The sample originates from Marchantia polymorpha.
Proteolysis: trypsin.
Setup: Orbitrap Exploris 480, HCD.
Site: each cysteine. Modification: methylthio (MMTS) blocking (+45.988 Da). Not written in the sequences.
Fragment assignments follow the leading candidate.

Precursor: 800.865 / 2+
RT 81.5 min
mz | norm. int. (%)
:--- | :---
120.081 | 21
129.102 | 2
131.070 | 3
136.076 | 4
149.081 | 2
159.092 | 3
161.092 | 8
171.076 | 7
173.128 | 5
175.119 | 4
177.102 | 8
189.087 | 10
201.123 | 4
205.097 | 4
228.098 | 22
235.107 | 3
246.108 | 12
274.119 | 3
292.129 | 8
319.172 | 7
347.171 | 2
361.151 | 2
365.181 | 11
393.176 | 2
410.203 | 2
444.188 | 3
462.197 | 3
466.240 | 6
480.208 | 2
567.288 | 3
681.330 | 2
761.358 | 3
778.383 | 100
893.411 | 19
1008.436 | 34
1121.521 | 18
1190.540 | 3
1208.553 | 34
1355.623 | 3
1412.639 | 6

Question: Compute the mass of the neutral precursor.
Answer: Mass (neutral) 1599.715 Da, computed as (m/z − 1.00728) × 2.

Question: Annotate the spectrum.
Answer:
175.119 → y(1) +R
319.172 → y(3) +GS
466.240 → y(4) +F
567.288 → y(5) +T
681.330 → y(6) +N
778.383 → y(7) +P
893.411 → y(8) +D
1008.436 → y(9) +D
1121.521 → y(10) +L
1208.553 → y(11) +S
1355.623 → y(12) +F
1412.639 → y(13) +G
189.087 → b(2) +TS
246.108 → b(3) +G
393.176 → b(4) +F
480.208 → b(5) +S
761.358 → y(7)-NH3
1190.540 → y(11)-H2O
171.076 → b(2)-H2O
228.098 → b(3)-H2O
462.197 → b(5)-H2O
161.092 → a(2)
365.181 → a(4)
173.128 → SL-CO internal
177.102 → GF-CO internal
201.123 → SL internal
205.097 → GF internal
235.107 → FS internal
274.119 → SGF-H2O internal
292.129 → SGF internal
120.081 → Imm-F

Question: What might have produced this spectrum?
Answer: TSGFSLDDPNTFGSR
Reliability: very strong, 99%

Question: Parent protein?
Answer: Histidine kinase/HSP90-like ATPase domain-containing protein (AXG93_4689s1050, A0A176WK91), residues 648 to 662.

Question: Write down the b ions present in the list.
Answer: b2, b3, b4 and b5.

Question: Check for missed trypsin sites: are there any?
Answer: The peptide contains none.